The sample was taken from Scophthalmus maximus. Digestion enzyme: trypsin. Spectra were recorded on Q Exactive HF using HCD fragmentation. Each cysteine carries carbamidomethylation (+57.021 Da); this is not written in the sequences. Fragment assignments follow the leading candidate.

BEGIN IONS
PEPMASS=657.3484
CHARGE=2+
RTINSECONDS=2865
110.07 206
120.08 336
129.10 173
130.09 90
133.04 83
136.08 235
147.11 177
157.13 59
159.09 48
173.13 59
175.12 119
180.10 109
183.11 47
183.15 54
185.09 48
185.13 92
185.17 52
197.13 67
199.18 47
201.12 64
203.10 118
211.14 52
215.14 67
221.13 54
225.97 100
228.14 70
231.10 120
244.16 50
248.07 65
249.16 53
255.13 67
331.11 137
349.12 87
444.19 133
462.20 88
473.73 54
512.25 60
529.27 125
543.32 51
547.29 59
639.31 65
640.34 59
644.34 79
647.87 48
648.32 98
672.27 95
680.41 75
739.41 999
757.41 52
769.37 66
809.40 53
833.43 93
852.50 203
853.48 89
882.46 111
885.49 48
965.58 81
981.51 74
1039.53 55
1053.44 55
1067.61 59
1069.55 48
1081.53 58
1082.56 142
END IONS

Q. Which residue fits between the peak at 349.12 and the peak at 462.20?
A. Observed difference: 113.08. Matching residue: leucine or isoleucine (L/I). Residue mass: 113.08.

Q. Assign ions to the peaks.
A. 133.04 = a1, 175.12 = y1, 248.07 = b2, 331.11 = b3-H2O, 349.12 = b3, 444.19 = b4-H2O, 462.20 = b4, 529.27 = y5, 739.41 = y7, 852.50 = y8, 965.58 = y9

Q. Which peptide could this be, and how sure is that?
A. CSTLLPIPGAER - 99%

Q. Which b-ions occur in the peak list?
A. b2, b3 and b4.

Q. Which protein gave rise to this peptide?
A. Putative complement component C8 alpha chain (SMAX5B_006019, A0A2U9BK85), residues 157 to 168 (not unique: other genes encoding it, 2).